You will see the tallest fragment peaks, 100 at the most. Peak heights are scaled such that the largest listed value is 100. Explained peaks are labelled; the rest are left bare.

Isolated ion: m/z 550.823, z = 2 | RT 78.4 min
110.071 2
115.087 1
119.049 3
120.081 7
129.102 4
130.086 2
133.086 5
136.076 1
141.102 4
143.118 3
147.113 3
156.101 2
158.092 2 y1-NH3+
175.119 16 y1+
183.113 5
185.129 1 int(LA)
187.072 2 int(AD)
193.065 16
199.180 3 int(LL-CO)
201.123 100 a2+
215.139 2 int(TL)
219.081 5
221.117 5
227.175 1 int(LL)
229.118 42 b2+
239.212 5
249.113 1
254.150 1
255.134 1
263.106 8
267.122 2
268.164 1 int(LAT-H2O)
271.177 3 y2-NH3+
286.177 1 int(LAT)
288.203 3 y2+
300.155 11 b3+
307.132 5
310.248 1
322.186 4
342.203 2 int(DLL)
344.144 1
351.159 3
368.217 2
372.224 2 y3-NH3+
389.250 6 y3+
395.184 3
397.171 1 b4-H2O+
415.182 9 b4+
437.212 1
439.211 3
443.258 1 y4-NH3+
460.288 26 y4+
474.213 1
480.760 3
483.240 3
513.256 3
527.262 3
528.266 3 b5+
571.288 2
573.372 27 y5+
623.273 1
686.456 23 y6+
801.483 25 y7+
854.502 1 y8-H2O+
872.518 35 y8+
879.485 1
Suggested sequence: DLADLLATLR
Posterior probability: 0.99
PTMs: none | Elemental formula: C48H85N13O16 | Explained intensity: 73% | Order not shown by the fragments: D1-L2

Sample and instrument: The analysed material came from Drosophila melanogaster. Experimental condition: strain: w1118; material: ovary; genotype: wild type (control); time: 3-5 days old; treatment: Nxf3 immunoprecipitation; extract: anti-Nxf3 immunoprecipitate, on-bead trypsin digest. Enzyme used for proteolysis: trypsin. Measured on Q Exactive HF (HCD).